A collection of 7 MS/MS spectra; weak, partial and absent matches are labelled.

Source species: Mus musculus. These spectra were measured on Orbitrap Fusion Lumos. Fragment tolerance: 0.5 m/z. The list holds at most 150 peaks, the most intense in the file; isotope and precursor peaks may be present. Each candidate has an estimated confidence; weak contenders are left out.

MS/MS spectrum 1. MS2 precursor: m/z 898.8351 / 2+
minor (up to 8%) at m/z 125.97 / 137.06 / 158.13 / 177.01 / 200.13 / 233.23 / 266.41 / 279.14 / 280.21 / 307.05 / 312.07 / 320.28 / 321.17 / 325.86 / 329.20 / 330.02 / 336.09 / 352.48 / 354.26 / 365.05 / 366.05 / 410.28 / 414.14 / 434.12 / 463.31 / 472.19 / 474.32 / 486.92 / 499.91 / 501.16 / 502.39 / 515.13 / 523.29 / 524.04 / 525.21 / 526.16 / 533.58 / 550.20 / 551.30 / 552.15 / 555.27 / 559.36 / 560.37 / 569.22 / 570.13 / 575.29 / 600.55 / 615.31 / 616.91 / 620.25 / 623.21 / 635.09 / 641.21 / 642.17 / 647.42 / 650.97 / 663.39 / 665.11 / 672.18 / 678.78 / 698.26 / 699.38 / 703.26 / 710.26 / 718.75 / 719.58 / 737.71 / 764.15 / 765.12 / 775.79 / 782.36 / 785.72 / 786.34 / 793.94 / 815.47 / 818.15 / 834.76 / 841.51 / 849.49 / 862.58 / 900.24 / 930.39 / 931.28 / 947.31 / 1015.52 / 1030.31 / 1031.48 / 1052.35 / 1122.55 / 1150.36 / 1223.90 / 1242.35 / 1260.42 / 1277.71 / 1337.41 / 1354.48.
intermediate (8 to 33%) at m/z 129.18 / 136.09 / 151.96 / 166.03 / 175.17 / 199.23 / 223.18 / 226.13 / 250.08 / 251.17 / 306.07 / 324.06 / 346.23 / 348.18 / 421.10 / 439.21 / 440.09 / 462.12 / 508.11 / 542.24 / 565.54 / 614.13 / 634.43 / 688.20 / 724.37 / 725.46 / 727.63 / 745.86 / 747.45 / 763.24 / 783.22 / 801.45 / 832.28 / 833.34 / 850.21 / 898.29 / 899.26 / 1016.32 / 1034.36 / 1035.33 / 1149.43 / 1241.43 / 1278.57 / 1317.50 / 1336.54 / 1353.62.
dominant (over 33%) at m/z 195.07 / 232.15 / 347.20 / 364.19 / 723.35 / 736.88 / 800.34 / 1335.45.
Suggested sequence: LIHGEDSDS[Phospho]EGDDDGR
Est. probability: 0.70
Other candidates: LIHGEDS[Phospho]DSEGDDDGR, probability 0.30
Same sequence; the site is what is uncertain.
Peaks accounted for under the best match: 736.88 y14-H3PO4++; 232.15 y2+; 1335.45 b12+ or y13-H3PO4+; 347.20 y3+; 364.19 b3+; 1034.36 b9+ or y10-H3PO4+; 346.23 b3-H2O+; 462.12 y4+; 199.23 a2+; 832.28 y8-H3PO4+; 1149.43 y11-H3PO4+; 421.10 b4+; 175.17 y1+; 1317.50 b12-H2O+; 833.34 y8-H3PO4+ iso1; 1016.32 b9-H2O+; 783.22 b14++; 763.24 y7+; 1150.36 y11-H3PO4+ iso1; 463.31 y4+ iso1; 550.20 b5+; 947.31 y9-H3PO4+; 1122.55 b11-H3PO4+; 365.05 b3+ iso1

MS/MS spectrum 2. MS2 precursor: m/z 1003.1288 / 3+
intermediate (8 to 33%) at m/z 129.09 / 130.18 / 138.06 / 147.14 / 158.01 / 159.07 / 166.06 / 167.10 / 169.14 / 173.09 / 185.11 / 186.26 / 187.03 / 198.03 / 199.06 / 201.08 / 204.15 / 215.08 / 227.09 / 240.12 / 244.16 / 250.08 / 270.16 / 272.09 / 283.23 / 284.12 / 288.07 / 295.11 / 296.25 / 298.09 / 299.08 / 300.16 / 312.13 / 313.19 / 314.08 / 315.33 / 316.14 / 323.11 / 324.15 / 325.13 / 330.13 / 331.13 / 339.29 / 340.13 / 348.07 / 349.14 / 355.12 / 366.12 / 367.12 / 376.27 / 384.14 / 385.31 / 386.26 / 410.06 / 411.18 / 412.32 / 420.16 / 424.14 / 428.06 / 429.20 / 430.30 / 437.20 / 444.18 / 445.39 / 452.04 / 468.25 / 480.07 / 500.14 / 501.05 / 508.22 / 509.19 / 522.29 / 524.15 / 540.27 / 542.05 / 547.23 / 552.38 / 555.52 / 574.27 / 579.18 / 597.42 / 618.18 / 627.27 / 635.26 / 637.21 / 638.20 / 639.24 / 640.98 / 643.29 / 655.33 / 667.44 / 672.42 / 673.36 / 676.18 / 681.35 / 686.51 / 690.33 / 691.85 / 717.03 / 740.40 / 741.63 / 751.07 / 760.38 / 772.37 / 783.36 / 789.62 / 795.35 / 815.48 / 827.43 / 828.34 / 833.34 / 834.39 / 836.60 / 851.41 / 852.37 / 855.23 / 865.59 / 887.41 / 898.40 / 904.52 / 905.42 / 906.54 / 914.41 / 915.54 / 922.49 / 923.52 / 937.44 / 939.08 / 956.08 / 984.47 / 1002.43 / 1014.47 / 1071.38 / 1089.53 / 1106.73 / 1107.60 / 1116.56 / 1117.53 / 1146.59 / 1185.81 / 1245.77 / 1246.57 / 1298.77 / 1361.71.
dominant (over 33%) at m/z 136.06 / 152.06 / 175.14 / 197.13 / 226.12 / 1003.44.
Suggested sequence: LTVPQGTPSVQQDKS[Phospho]DESDSSLSEVHR as its M+1 isotope
Est. probability: 0.75
Other candidates: LTVPQGT[Phospho]PSVQQDKSDESDSSLSEVHR as its M+1 isotope, probability 0.15; anything else, probability 0.10
Same sequence; the site is what is uncertain.
Peaks accounted for under the best match: 175.14 y1+; 197.13 b2-H2O+; 914.41 y8+; 1106.73 y20-H3PO4++ or y19++; 312.13 y2+; 627.27 y5+; 1116.56 y10+; 740.40 y6+; 1298.77 y23++ or b24++; 915.54 y8+ iso1; 411.18 y3+; 828.34 y14++; 215.08 b2+; 827.43 y7+; 540.27 y4+; 522.29 b5-NH3+ or y4-H2O+; 1117.53 y10+ iso1; 295.11 y2-NH3+

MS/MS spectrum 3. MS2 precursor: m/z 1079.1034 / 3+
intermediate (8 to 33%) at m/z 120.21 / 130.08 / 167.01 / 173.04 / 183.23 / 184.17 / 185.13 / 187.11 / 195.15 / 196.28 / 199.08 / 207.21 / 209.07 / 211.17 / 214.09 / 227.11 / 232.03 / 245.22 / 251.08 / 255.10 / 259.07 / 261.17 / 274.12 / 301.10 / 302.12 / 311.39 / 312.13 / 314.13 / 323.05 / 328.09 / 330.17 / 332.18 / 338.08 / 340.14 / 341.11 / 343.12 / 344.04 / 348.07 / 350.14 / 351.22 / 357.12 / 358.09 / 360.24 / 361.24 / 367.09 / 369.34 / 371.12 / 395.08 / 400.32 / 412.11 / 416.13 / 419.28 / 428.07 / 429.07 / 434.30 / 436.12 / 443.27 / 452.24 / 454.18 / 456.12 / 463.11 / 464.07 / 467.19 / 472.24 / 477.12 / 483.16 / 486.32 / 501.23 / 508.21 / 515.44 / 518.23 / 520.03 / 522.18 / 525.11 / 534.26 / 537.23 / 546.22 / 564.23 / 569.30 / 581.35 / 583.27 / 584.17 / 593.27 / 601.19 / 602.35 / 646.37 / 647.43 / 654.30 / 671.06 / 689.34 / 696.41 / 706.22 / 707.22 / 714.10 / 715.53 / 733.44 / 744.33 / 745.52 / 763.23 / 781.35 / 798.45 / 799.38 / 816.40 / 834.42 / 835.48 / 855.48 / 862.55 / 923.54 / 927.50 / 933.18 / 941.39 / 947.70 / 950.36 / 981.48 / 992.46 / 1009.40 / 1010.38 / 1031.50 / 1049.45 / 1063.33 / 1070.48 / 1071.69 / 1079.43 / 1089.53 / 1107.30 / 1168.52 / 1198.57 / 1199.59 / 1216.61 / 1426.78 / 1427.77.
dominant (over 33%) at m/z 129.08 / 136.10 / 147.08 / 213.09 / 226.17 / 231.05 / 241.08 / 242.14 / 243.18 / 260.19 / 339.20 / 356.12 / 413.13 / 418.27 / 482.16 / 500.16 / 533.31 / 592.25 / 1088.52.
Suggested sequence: EEDGSFDYS[Phospho]DEDNKPLQGS[Phospho]QTSLDGTIK
Est. probability: 0.70
Other candidates: EEDGSFDY[Phospho]SDEDNKPLQGS[Phospho]QTSLDGTIK, probability 0.05; EEDGSFDYS[Phospho]DEDNKPLQGSQT[Phospho]SLDGTIK, probability 0.05; EEDGS[Phospho]FDYSDEDNKPLQGS[Phospho]QTSLDGTIK, probability 0.05
Same sequence; the site is what is uncertain.
Peaks accounted for under the best match: 418.27 y4+; 136.10 immonium Y; 129.08 y1-H2O+; 241.08 b2-H2O+; 356.12 b3-H2O+; 231.05 a2+; 1088.52 y11-H3PO4+ or b19-H3PO4++; 533.31 y5+; 413.13 b4-H2O+; 260.19 y2+; 147.08 y1+; 500.16 b5-H2O+; 834.42 y8+; 646.37 y6+; 733.44 y7+; 518.23 b5+; 1031.50 y10-H3PO4+; 1426.78 y14-H3PO4+; 816.40 y8-H2O+; 419.28 y4+ iso1; 361.24 y3+; 259.07 b2+; 534.26 y5+ iso1; 1216.61 y12-H3PO4+; 357.12 b3-H2O+ iso1; 1168.52 y11-H2O+

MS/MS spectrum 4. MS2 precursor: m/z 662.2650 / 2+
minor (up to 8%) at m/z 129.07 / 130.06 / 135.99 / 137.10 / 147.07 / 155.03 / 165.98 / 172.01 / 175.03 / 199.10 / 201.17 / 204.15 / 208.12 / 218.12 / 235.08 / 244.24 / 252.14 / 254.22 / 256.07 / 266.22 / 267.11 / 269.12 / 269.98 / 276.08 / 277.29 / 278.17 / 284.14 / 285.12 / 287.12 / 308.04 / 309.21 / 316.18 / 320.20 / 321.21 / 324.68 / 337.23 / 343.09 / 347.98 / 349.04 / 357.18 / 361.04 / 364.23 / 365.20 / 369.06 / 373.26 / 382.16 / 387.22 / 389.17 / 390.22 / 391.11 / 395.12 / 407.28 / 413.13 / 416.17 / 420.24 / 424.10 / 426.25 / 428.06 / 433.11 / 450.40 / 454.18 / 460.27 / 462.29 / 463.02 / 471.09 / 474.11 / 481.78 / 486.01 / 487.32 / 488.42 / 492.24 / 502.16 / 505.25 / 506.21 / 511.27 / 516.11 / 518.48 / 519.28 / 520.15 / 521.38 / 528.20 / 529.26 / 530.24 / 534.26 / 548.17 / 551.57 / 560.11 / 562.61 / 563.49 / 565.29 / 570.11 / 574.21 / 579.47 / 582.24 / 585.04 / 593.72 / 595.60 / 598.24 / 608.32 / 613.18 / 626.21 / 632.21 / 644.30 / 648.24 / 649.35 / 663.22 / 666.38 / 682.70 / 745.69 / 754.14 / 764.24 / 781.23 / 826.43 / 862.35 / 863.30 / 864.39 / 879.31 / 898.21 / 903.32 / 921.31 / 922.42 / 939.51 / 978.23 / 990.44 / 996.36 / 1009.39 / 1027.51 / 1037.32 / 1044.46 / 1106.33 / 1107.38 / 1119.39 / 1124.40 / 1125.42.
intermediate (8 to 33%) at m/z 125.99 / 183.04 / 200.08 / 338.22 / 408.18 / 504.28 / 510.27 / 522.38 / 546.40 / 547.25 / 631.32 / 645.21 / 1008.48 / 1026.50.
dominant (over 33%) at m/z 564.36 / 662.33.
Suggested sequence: AQSGTDSS[Phospho]PEHK
Est. probability: 0.85
Other candidates: AQSGTDS[Phospho]SPEHK, probability 0.10
Same sequence; the site is what is uncertain.
PTMs: phosphorylation on S8
Precursor error: +1.1 ppm
Share of listed intensity explained: 18%
Peaks accounted for under the best match: 510.27 y4+; 200.08 b2+; 183.04 b2-NH3+; 1026.50 y10-H3PO4+; 284.14 y2+; 1124.40 y10+; 287.12 b3+; 492.24 y4-H2O+; 266.22 y2-H2O+; 560.11 b6+; 511.27 y4+ iso1; 764.24 y6+; 666.38 y6-H3PO4+; 428.06 b5-NH3+; 1027.51 y10-H3PO4+ iso1; 269.98 b3-NH3+; 395.12 y3-H2O+; 413.13 y3+; 129.07 y1-H2O+; 781.23 y7-H3PO4+; 147.07 y1+; 1125.42 y10+ iso1; 172.01 a2+

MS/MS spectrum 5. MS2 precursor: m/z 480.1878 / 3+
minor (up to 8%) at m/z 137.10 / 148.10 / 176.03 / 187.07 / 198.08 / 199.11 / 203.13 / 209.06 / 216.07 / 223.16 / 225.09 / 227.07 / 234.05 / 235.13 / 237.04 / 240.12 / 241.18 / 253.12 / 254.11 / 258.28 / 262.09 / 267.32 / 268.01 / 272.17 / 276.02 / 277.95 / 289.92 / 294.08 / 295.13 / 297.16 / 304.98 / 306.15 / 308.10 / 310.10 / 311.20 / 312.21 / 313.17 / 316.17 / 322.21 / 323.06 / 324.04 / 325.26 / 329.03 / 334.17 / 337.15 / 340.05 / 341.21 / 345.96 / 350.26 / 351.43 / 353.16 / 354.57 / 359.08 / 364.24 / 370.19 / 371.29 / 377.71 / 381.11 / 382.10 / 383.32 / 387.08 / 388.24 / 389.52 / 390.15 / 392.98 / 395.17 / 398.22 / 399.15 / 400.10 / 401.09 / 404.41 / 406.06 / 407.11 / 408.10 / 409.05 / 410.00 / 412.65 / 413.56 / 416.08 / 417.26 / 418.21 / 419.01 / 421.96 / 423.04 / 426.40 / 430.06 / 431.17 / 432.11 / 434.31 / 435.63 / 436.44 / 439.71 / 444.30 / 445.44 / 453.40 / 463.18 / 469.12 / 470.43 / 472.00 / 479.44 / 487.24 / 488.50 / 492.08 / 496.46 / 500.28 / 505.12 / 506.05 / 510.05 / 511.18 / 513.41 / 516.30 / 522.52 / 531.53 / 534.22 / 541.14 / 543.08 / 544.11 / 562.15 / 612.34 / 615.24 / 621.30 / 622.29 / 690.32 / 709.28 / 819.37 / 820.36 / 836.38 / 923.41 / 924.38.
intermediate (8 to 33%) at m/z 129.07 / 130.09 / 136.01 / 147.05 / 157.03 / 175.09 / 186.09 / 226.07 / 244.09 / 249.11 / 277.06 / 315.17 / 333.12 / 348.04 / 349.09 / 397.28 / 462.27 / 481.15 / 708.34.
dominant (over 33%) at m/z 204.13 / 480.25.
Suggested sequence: SSSS[Phospho]SSQSSHSYK
Est. probability: 0.25
Other candidates: SSS[Phospho]SSSQSSHSYK, probability 0.25; SSSSS[Phospho]SQSSHSYK, probability 0.15; SS[Phospho]SSSSQSSHSYK, probability 0.15; anything else, probability 0.20
Same sequence; the site is what is uncertain.
Peaks accounted for under the best match: 147.05 y1+ or a2+; 136.01 immonium Y; 129.07 y1-H2O+; 175.09 b2+; 708.34 y6+; 462.27 y8++; 397.28 y3+; 534.22 y4+; 709.28 y6+ iso1; 404.41 b9-H3PO4++; 621.30 y5+; 262.09 b3+; 923.41 y8+; 310.10 y2+; 836.38 y7+; 419.01 y7++; 418.21 b5-H3PO4+; 505.12 b6-H3PO4+; 398.22 y3+ iso1; 924.38 y8+ iso1

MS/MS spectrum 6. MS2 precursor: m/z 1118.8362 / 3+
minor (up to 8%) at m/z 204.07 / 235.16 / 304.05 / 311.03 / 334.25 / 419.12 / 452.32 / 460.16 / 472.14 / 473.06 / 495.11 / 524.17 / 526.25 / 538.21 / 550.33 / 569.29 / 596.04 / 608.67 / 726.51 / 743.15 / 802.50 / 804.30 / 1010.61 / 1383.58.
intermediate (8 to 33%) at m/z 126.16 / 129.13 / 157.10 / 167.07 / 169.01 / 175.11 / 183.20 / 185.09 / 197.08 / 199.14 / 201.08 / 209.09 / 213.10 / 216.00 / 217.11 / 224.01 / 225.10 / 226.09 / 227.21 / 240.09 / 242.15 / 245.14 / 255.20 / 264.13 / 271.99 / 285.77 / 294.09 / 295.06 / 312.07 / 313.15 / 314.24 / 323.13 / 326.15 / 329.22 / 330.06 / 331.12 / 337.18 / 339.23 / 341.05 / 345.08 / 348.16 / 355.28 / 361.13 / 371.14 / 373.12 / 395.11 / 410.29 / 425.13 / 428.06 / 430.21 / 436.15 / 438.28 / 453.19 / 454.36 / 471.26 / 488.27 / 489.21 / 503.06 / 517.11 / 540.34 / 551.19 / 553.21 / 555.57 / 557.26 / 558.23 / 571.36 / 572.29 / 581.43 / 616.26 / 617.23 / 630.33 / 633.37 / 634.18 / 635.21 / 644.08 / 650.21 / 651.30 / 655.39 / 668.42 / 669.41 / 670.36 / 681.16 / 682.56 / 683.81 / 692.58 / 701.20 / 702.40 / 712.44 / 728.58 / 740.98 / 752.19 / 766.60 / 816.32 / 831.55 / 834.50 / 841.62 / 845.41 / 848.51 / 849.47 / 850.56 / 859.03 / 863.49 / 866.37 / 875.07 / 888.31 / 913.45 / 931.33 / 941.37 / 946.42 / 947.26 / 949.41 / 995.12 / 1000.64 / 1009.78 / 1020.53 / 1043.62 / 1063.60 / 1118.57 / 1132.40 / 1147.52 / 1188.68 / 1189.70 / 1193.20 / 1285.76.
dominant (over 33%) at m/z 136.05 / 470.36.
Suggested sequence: unassigned

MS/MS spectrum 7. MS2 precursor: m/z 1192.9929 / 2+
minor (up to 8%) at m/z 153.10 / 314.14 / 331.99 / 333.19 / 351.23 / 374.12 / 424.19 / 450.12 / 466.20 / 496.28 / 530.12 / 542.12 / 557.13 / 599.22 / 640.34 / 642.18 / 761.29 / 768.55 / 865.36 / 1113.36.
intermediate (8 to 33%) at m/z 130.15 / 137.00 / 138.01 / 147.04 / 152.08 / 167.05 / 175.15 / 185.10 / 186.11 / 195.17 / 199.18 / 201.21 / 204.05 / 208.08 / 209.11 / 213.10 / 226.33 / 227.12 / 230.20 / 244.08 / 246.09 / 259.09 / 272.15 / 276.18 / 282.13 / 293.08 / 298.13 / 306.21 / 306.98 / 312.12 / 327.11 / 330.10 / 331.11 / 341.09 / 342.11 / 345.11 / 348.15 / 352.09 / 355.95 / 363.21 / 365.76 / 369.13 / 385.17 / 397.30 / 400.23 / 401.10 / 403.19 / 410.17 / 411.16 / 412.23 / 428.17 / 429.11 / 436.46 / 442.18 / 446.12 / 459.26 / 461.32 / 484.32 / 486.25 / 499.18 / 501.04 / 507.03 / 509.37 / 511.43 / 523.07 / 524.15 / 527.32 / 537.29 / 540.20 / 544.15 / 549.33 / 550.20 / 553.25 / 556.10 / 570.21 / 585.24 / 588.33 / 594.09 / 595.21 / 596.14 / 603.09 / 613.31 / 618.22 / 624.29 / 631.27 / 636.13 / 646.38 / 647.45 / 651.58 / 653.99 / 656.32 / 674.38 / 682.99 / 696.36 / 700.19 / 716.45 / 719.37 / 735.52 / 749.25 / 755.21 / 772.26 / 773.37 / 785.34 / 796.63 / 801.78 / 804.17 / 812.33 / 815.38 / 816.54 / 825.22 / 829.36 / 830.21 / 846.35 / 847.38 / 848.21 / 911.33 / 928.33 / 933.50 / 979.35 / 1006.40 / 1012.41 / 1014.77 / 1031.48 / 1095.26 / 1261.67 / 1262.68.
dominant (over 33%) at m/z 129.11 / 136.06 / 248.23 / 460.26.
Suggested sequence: unidentified